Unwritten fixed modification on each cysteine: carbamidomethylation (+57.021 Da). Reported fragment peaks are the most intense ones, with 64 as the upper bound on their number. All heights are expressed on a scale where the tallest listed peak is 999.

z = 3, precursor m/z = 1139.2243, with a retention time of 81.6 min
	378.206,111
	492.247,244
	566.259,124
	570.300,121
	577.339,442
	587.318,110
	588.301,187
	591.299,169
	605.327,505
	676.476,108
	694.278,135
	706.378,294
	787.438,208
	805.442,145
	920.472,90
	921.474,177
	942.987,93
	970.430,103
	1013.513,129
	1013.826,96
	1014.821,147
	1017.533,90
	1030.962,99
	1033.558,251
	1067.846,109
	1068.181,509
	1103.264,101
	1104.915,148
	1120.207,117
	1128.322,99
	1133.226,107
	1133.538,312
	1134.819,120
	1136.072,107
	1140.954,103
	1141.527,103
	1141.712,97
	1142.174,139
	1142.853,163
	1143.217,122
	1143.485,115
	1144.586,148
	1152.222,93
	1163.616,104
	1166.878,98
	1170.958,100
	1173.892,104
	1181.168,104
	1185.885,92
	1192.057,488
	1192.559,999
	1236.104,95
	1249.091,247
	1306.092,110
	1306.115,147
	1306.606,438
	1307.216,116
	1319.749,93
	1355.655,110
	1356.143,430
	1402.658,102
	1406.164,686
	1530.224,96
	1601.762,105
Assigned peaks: 1192.559 = y20²⁺ 13C | 1406.164 = y24²⁺ | 605.327 = b5 | 1192.057 = y20²⁺ | 577.339 = a5 | 1306.606 = y22²⁺ 13C | 1133.538 = p-NH3³⁺ | 706.378 = b6 | 1033.558 = b9 | 492.247 = b4 | 787.438 = b7-H2O | 588.301 = b5-NH3 | 1306.115 = y22²⁺ | 805.442 = b7 | 378.206 = b3 | 587.318 = b5-H2O | 1355.655 = y23²⁺ | 1067.846 = y27³⁺ | 1133.226 = p-H2O³⁺ | 970.430 = y16-H2O²⁺ | 920.472 = b8
Peptide: TLYNLTVDLPNLTHSYAIQEEEEEGHLMR
Chance of being right: 90%
Calculated mass: 3414.6402 Da
Precursor mass error: +3.2 ppm
Matched intensity: 51%
Cleavages seen: 8 of 28
Order not shown by the fragments: T1-L2, P10-R29

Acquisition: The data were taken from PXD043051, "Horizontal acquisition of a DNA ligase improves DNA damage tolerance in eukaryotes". organism=Adineta vaga. Sample conditions: material: whole animal soluble protein extract. The proteins had been digested by trypsin. The mass spectrometer used for acquisition was timsTOF Pro.